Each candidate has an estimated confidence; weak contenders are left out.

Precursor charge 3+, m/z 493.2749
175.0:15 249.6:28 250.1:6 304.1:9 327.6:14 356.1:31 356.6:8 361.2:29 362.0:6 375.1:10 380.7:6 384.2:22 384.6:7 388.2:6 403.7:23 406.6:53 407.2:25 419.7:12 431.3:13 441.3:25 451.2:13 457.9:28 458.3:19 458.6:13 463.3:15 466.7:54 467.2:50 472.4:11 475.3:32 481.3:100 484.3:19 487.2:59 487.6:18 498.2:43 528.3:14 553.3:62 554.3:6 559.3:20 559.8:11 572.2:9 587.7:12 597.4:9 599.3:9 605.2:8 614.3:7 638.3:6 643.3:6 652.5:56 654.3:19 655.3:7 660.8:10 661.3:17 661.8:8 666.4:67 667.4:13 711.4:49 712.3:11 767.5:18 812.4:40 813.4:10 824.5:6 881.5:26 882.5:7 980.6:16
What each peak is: y1+ (175.0), y3+ (361.2), y4+ (498.2), y4++ (250.1), y5+ (597.4), y6+ (654.3), y6++ (327.6), y7+ (711.4), y7++ (356.1), y8+ (812.4), y8++ (406.6), y9++ (463.3), b2+ (553.3), b3+ (666.4), b4+ (767.5), b5+ (824.5), b6+ (881.5), b6++ (441.3), b7+ (980.6), b8++ (559.3), b10++ (652.5), b5-H2O++ (403.7), b10-H2O++ (643.3), a3+ (638.3), precursor-H2O+++ (487.2), y3+ M+1 (362.0), b2+ M+1 (554.3), y6+ M+1 (655.3), b3+ M+1 (667.4), y7+ M+1 (712.3), y8+ M+1 (813.4), b6+ M+1 (882.5)
Possible identities: {"[TMTpro]-TFITGGVHADR": 0.99}
Elemental formula: C59[13C]7H105N17[15N]2O19; Monoisotopic mass: 1476.8010 Da; Error: +1.3 ppm; Backbone bonds with an ion: 8 of 10; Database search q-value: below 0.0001; Precursor neutral mass: 1476.803 Da

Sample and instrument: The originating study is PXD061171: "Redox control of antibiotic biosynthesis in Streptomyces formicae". Sample organism: Streptomyces formicae. Conditions of this sample: material: whole-cell biomass; medium: SFM agar; time: 5 days growth. Cleavage enzyme: trypsin. Which instrument and fragmentation? Orbitrap Eclipse and CID. MS2 resolution: low (0.5 m/z tolerance).